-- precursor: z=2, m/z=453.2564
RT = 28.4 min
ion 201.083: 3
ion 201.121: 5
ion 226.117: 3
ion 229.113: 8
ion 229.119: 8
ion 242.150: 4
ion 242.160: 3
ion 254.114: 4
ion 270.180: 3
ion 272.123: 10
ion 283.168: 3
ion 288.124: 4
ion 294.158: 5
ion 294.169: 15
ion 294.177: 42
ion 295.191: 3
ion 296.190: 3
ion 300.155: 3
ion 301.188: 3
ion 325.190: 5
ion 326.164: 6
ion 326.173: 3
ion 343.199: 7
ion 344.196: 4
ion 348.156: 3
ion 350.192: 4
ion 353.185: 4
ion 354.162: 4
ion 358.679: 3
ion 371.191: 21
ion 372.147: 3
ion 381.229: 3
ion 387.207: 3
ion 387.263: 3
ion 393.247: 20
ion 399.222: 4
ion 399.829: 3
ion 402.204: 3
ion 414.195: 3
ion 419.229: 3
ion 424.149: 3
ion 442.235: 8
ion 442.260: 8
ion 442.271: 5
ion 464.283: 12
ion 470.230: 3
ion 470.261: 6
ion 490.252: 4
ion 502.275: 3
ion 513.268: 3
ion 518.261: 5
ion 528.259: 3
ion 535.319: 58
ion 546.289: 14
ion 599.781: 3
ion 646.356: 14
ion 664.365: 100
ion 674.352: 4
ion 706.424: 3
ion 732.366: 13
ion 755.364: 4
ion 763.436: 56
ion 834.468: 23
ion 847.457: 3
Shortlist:
1. AAVEAAVFK: 99%
Intensity explained: 67%
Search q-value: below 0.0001
Protein: DNA topoisomerase 1 (topA, A0A0H3CA12)
Protein positions: 234-242
Taxon: Caulobacter vibrioides
Observed mass: 904.498 Da
Order not fixed by the main ion series: F8-K9
Peak labels: 201.121: internal VE-CO, 229.119: internal VE, 242.150: b3, 254.114: internal EAA-H2O, 272.123: internal EAA, 294.177: y2, 300.155: internal AVE, 343.199: a4, 353.185: b4-H2O, 371.191: b4, 393.247: y3, 442.235: b5, 464.283: y4, 513.268: b6, 535.319: y5, 646.356: y6-H2O, 664.365: y6, 763.436: y7, 834.468: y8

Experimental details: Biological source: Caulobacter vibrioides NA1000. Sample conditions: strain: NA1000; material: whole cells. The sample was digested using trypsin. The instrument used was timsTOF Pro.